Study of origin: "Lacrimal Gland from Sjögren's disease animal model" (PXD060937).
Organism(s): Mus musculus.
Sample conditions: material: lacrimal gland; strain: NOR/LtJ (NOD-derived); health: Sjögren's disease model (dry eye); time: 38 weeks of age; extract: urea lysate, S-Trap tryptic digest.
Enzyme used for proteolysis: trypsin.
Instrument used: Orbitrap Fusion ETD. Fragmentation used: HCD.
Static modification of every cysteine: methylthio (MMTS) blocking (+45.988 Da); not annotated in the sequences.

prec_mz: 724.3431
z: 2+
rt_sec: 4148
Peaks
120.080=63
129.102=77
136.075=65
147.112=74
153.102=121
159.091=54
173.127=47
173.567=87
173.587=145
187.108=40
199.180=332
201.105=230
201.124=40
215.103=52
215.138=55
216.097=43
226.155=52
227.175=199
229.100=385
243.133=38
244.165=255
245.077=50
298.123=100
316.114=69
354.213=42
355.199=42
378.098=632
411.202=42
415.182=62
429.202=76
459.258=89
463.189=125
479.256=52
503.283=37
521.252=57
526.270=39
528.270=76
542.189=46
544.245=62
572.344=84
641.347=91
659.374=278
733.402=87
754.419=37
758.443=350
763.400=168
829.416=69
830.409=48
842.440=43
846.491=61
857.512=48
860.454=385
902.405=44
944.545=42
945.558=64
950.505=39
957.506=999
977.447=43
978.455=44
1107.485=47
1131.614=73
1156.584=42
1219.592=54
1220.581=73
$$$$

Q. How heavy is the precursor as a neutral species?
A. 1446.672 Da, the result of (m/z minus 1.00728) times 2.

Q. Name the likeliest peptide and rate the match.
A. PMCIPPPYADLGK (prob. 0.99)

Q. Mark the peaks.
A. 147.11 [y1]; 503.28 [y5]; 763.40 [y7]; 860.45 [y8]; 957.51 [y9]; 479.26 [y9++]; 1219.59 [y11]; 229.10 [b2]; 378.10 [b3]; 129.10 [y1-H2O]; 187.11 [y2-NH3]; 842.44 [y8-H2O]; 201.11 [a2]; 526.27 [internal PPPYA]; 544.25 [internal PPYAD]; 136.08 [Y immonium]

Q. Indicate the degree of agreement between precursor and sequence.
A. theoretical_mz=724.3428; error=+0.5 ppm.

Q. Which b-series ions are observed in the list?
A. b2 and b3.

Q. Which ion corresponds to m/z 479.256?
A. The peak at m/z 479.256 is y9++: the last 9 residues (PPPYADLGK), charge 2+.